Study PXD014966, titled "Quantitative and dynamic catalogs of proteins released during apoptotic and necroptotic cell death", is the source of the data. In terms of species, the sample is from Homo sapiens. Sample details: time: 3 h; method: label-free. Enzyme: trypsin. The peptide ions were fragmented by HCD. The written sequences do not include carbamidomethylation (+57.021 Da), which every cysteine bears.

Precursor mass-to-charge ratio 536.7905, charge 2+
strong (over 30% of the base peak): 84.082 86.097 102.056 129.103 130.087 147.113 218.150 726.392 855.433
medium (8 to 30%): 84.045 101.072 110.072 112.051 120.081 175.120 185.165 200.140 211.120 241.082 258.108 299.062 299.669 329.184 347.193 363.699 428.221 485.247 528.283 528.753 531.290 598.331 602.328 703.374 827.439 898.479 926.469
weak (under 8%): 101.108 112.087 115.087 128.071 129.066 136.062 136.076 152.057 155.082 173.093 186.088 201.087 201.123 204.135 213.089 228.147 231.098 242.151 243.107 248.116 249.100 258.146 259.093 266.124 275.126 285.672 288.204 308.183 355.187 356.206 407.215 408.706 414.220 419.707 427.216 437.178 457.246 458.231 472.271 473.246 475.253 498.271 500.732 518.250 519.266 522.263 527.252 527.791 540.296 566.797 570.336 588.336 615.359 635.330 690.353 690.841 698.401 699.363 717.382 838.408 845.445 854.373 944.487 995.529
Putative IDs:
1. ARQELQEAK, 99%
Chemical formula: C44H77N15O16; Monoisotopic mass: 1071.5673 Da; Cleavages seen: 7 of 8; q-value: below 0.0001; Protein: Nuclear mitotic apparatus protein 1 (NUMA1, Q14980); Residues: 845-853; Measured neutral mass: 1071.566 Da
Annotated peaks:
ion	m/z
y1-18	129.103
y1	147.113
y2	218.150
imm(K-17)	84.082
b7	855.433
y1-17	130.087
imm(E)	102.056
b6	726.392
imm(L/I)	86.097
b5	598.331
imm(E-18)	84.045
imm(Q)	101.072
b4	485.247
a7	827.439
b8	926.469
y3-18	329.184
b6^2+	363.699
y2-18	200.140
parent-17^2+	528.283
b7^2+	428.221
y3	347.193
a8	898.479
b2-17	211.120
internal QE	258.108
b5^2+	299.669
b2	228.147
imm(R-17)	112.087
parent-18^2+	527.791
imm(K)	101.108
internal EA	201.087
y4-18	457.246
a6	698.401
y6-18	699.363
y4-17	458.231
y2-17	201.123
b7-17^2+	419.707
y5	588.336
internal LQ	242.151
internal EA-28	173.093
y7-18^2+	414.220
b3	356.206
y7	845.445
y4	475.253
b7-17	838.408
y6	717.382
a5	570.336
b6-17^2+	355.187